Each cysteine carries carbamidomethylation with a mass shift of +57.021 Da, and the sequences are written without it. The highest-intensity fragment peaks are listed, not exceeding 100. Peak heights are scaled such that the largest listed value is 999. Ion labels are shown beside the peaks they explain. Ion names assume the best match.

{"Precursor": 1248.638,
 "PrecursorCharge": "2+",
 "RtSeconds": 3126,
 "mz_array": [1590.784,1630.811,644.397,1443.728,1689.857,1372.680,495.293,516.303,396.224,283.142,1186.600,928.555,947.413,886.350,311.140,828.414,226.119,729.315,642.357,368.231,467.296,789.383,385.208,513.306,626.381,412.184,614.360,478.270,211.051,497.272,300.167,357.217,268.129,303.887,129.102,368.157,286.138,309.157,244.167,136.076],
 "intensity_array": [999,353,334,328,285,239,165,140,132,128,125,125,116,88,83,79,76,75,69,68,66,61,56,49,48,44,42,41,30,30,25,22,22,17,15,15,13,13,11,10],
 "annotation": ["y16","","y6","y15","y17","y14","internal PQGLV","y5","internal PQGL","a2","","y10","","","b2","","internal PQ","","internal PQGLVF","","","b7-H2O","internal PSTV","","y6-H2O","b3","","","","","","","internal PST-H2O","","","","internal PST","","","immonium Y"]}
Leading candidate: FYTPQGLVFADAEEGGAVKPSTVL [0.90]
Elemental formula: C115H174N26O36
Matched intensity: 72%
Measured neutral mass: 2495.261 Da

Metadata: This one is from Polytomella sp. SAG 198.80. Conditions of this sample: strain: SAG 198.80; material: cells; medium: HBP medium with butyrate (1 gC/L); time: exponential growth phase. Protein cleavage by trypsin. Note that the instrument was Q Exactive HF.